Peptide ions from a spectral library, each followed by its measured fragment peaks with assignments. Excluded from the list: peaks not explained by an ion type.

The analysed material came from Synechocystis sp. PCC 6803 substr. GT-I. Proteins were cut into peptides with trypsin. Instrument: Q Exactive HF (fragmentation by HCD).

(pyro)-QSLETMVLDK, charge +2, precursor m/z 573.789
84.045 10 a1
84.081 9 imm. K-17
86.097 100 imm. L/I
102.055 15 imm. E
129.102 17 y1-18
130.086 9 y1-17
147.113 26 y1
262.140 20 y2
284.161 7 a3
294.145 8 b3-18
312.156 14 b3
332.164 5 TMV internal
375.224 24 y3
474.293 12 y4
524.235 11 b5-18
542.246 6 b5
605.332 10 y5
655.276 4 b6-18
706.381 25 y6
817.415 9 y7-18
835.422 11 y7
P(correct): 99%

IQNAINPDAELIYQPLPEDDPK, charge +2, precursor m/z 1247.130
186.087 8 NA internal
226.155 5 y2-18
242.150 29 b2
243.109 8 QN internal
244.166 34 y2
299.171 24 NAI internal
314.146 13 QNA internal
356.193 24 b3
399.234 8 a4
410.203 15 b4-17
413.167 7 PDAE internal
413.214 8 NAIN internal
427.230 61 b4
457.156 27 PEDD internal
474.219 5 y4
512.318 8 a5
523.291 7 b5-17
526.252 10 PDAEL internal
540.314 18 b5
637.330 17 b6-17
639.335 13 PDAELI internal
654.357 14 b6
667.293 26 PLPEDD internal
682.303 5 y6-18
700.314 76 y6
813.401 5 y7
910.452 100 y8
1020.501 7 y9-18
1021.486 27 y9-17
1038.511 8 y9
1066.516 6 b10
1162.576 5 b11-17
1179.602 7 b11
1201.573 46 y10
1292.681 5 b12
1314.657 19 y11
1427.741 14 y12
1556.787 9 y13
1627.822 9 y14
1839.904 61 y16
1953.947 29 y17
2067.033 8 y18
P(correct): 99%

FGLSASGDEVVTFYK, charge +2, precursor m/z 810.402
120.081 53 imm. F
129.102 10 y1-18
130.086 7 y1-17
131.082 6 SA-28 internal
136.076 13 imm. Y
143.118 7 GL-28 internal
147.113 18 y1
159.076 8 SA internal
171.113 7 GL internal
173.129 8 LS-28 internal
177.102 11 a2
183.113 6 LS-18 internal
201.124 18 LS internal
205.097 54 b2
240.134 10 GLS-18 internal
258.145 15 GLS internal
310.176 33 y2
318.181 23 b3
329.182 5 GLSA internal
387.202 17 b4-18
389.130 5 SGDE internal
401.167 5 GDEV internal
405.212 12 b4
457.245 23 y3
458.241 8 b5-18
558.292 59 y4
657.361 28 y5
756.428 13 y6
801.395 7 parent-18^2
867.458 5 y7-18
885.473 15 y7
1000.503 11 y8
1057.521 60 y9
1126.540 7 y10-18
1144.553 100 y10
1197.580 5 y11-18
1215.590 57 y11
1284.614 11 y12-18
1302.622 81 y12
1472.720 8 y14
P(correct): 99%

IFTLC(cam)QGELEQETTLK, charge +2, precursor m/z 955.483
133.043 17 imm. C(cam)
147.113 24 y1
233.165 51 a2
260.197 22 y2
261.159 68 b2
344.197 65 b3-18
362.207 69 b3
457.277 89 b4-18
462.294 20 y4
591.334 13 y5
719.396 23 y6
848.436 30 y7
961.524 40 y8
1062.527 17 b9
1090.565 15 y9
1147.585 100 y10
1258.614 32 y11-17
1275.647 42 y11
1418.649 17 y12-17
1435.675 84 y12
1548.760 23 y13
1649.810 22 y14
P(correct): 99%

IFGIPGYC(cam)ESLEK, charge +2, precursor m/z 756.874
120.081 7 imm. F
129.102 1 y1-18
136.076 2 imm. Y
147.113 2 y1
205.097 2 FG internal
233.165 25 a2
258.145 1 y2-18
261.160 33 b2
290.187 4 a3
318.146 2 PGY internal
318.181 78 b3
403.270 22 a4
431.265 3 b4
476.272 4 y4
478.176 2 PGYC(cam) internal
541.745 23 y9^2
605.314 2 y5
607.218 4 PGYC(cam)E internal
694.249 3 PGYC(cam)ES internal
765.345 3 y6
928.409 2 y7
985.430 5 y8
1064.476 4 y9-18
1082.482 100 y9
1252.588 8 y11
P(correct): 99%